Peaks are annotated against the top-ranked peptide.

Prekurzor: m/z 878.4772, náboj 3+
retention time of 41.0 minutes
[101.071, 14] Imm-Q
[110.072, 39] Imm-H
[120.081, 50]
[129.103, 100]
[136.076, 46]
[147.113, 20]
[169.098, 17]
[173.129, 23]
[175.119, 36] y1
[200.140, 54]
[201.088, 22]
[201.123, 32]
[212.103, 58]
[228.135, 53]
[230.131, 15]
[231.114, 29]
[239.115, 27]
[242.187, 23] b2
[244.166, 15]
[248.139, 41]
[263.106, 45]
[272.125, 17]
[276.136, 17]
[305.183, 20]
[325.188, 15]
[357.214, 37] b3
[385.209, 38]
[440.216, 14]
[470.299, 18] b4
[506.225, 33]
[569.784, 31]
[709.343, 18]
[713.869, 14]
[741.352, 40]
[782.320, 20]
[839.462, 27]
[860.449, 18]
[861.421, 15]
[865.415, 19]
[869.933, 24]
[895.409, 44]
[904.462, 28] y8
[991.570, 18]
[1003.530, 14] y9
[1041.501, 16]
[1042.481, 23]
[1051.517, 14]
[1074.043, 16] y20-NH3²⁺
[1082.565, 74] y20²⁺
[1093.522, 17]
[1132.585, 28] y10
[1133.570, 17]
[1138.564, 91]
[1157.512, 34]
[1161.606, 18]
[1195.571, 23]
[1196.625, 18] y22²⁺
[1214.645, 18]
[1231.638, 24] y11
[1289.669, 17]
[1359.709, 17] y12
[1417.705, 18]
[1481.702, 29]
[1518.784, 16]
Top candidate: LKDLPAITLDGHQVEVC[Propionamide]ANIGTVR, probability 90%
Calculated monoisotopic mass: 2632.4007 Da
Mass error: +3.5 ppm
Intensity explained: 21%
Bond coverage: 9 of 23
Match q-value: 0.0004
Measured neutral mass: 2632.410 Da
Residues whose order the peaks leave open: L1-K2, P5-H12, C17-V23

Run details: Digestion enzyme: trypsin. The instrument used was Q Exactive.